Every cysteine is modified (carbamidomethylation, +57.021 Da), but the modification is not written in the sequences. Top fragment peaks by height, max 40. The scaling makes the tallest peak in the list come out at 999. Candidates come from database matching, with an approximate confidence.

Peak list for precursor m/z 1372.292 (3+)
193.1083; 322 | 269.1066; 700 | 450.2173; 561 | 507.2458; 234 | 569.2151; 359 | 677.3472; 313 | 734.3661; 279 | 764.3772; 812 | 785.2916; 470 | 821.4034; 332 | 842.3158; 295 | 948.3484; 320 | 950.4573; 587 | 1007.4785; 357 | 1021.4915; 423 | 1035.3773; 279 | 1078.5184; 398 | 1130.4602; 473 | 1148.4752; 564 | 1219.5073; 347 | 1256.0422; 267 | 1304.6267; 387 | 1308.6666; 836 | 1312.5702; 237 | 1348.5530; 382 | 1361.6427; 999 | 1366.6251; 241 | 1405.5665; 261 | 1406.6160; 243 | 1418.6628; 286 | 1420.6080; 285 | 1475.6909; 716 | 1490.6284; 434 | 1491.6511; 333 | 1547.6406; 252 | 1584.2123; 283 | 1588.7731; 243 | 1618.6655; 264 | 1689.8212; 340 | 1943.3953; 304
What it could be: no peptide assigned
Observed mass: 4113.854 Da

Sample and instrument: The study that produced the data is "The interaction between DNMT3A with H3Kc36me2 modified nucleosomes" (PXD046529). Species sampled: Homo sapiens. Conditions of this sample: material: recombinant DNMT3A1 (1-427) in complex with H3Kc36me2 nucleosomes; treatment: EDC/sulfo-NHS cross-linking; extract: gel bands above DNMT3A1 1-427, tryptic digest. The proteins were cleaved with trypsin. The mass spectrometer was Orbitrap Fusion Lumos.